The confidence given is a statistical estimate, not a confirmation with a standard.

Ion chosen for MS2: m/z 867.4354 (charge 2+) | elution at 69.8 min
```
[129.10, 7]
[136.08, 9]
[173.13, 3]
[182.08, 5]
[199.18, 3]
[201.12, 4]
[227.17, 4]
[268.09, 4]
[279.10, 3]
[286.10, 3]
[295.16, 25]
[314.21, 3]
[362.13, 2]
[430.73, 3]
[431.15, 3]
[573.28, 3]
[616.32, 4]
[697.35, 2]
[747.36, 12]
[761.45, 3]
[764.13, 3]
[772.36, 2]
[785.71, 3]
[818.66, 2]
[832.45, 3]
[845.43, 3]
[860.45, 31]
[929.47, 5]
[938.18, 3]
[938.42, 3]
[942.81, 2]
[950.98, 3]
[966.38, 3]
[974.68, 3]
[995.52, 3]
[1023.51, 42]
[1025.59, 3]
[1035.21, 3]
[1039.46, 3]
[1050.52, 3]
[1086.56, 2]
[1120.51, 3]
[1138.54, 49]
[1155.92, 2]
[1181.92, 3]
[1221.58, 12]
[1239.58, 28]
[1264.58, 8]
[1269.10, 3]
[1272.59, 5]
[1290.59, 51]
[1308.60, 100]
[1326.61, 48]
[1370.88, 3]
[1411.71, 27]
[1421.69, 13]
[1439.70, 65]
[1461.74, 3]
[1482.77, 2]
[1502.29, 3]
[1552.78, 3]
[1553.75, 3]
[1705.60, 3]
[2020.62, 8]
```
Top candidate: VTQRMMLYDTSILY
Estimated probability: 0.99
Chemical formula: C77H124N18O23S2
Mass error: +2.0 ppm
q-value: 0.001
Protein match: Exosome complex component RRP4 (EXOSC2, Q13868)
Position in protein: 245-258
Neutral mass: 1732.856 Da
Marked peaks: 1308.60 [b11-H2O], 1439.70 [b12], 1138.54 [b9], 1326.61 [b11], 1023.51 [b8], 860.45 [b7], 1239.58 [b10], 1411.71 [a12], 295.16 [y2], 1421.69 [b12-H2O], 747.36 [b6], 1221.58 [b10-H2O], 136.08 [immonium Y], 182.08 [y1], 201.12 [b2], 227.17 [internal IL], 616.32 [b5], 832.45 [a7], 314.21 [internal SIL], 1552.78 [b13], 279.10 [internal YD], 430.73 [b7(2+)], 199.18 [internal IL-CO], 995.52 [a8], 173.13 [a2]

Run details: The sample was prepared from Homo sapiens. Sample details: strain: C8166; material: T cell line cells; treatment: uninfected; extract: HLA class I-bound peptides (W6/32 immunoprecipitation). Digestion protocol: none (no protease). Source instrument: Orbitrap Fusion Lumos.